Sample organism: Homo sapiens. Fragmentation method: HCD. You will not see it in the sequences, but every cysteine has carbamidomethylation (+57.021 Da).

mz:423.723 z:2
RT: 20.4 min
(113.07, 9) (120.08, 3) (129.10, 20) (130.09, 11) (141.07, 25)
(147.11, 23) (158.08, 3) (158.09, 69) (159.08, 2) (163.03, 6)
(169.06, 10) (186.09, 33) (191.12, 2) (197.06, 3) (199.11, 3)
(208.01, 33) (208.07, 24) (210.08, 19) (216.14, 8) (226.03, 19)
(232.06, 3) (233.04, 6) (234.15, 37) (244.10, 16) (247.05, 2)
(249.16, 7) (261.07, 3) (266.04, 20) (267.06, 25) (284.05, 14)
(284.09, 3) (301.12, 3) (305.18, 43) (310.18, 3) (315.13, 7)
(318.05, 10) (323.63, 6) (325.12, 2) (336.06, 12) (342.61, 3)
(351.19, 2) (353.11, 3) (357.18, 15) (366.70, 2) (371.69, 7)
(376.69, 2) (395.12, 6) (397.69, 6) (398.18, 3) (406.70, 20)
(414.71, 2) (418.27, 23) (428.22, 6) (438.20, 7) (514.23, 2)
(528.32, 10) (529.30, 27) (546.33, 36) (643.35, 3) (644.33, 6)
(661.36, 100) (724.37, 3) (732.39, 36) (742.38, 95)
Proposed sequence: NADQLASK - 0.99
PTMs: none
Theoretical neutral mass: 845.4243 Da
Matched intensity: 59%
Bond coverage: 7 of 7
Protein: ATPase GET3 (GET3, O43681)
Position in protein: 214-221
Neutral mass: 845.431 Da
Order taken from the database: none
Labelled peaks:
y1-H2O 129.10
y1-NH3 130.09
int AS-H2O 141.07
y1 147.11
a2 158.09
int AS 159.08
b2-NH3 169.06
b2 186.09
y2-H2O 216.14
y2 234.15
int DQ 244.10
b3-NH3 284.09
b3 301.12
y3 305.18
int ADQ 315.13
int DQL 357.18
y7 2+ 366.70
precursor-H2O 2+ 414.71
y4 418.27
int ADQL 428.22
y5-H2O 528.32
y5-NH3 529.30
y5 546.33
y6-H2O 643.35
y6-NH3 644.33
y6 661.36
y7 732.39